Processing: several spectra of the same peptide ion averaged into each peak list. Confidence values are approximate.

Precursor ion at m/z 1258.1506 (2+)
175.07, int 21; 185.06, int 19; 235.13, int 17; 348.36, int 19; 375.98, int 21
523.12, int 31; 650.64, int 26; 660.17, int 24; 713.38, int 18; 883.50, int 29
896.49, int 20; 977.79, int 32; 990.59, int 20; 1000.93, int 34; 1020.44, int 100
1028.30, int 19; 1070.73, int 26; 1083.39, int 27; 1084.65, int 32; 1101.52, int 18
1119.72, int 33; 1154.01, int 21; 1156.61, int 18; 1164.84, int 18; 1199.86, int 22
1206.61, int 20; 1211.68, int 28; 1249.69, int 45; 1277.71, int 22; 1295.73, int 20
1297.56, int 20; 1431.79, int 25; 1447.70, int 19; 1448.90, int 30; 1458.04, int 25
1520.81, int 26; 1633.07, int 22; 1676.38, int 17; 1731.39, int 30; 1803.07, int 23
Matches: {"VYLAHEGINAQISVPASNVETFR": "90%"}
Monoisotopic mass: 2514.2867 Da
Matched intensity: 39%
Cleavages seen: 8 of 22
Protein: tRNA uridine(34) hydroxylase (trhO, P24188)
Protein positions: 58-80
Taxon: Escherichia coli
Order taken from the database: V1-L3, A4-E6, G7-I8, N9-A10, Q11-I12, P15-F22
Ions assigned: 175.07 = y1, 235.13 = a2, 348.36 = a3, 375.98 = b3, 713.38 = b6, 883.50 = b8, 1020.44 = y9, 1070.73 = y20^2, 1101.52 = y10-H2O, 1119.72 = y10, 1199.86 = y22-H2O^2, 1206.61 = y11, 1447.70 = y13, 1633.07 = y15, 1803.07 = y17

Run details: In terms of species, the sample is from Escherichia coli. The experiment used HCD for fragmentation. Fragments were measured at unit resolution, so match them within 0.5 m/z.